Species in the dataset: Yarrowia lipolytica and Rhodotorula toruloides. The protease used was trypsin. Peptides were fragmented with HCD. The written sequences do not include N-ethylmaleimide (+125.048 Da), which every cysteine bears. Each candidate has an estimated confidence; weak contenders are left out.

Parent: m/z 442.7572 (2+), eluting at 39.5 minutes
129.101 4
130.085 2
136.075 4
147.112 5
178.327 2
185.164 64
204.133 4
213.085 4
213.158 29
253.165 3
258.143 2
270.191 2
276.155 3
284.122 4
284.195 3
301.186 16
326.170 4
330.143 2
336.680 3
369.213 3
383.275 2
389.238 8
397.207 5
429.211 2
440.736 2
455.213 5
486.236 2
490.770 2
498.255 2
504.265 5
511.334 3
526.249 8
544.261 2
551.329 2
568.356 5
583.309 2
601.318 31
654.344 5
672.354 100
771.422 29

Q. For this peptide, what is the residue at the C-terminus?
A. Lysine, i.e. K.

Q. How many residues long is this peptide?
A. Number of residues: 8.

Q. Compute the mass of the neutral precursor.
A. From (m/z − 1.00728) × 2 we get 883.500 Da.

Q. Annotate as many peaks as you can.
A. 147.112 = y1; 276.155 = y2; 389.238 = y3; 504.265 = y4; 601.318 = y5; 672.354 = y6; 336.680 = y6²⁺; 771.422 = y7; 213.158 = b2; 284.195 = b3; 129.101 = y1-H2O; 130.085 = y1-NH3; 258.143 = y2-H2O; 583.309 = y5-H2O; 654.344 = y6-H2O; 185.164 = a2; 213.085 = internal PD; 284.122 = internal APD; 326.170 = internal PDL; 397.207 = internal APDL; 455.213 = internal PDLE

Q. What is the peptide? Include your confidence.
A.
1) IVAPDLEK	0.99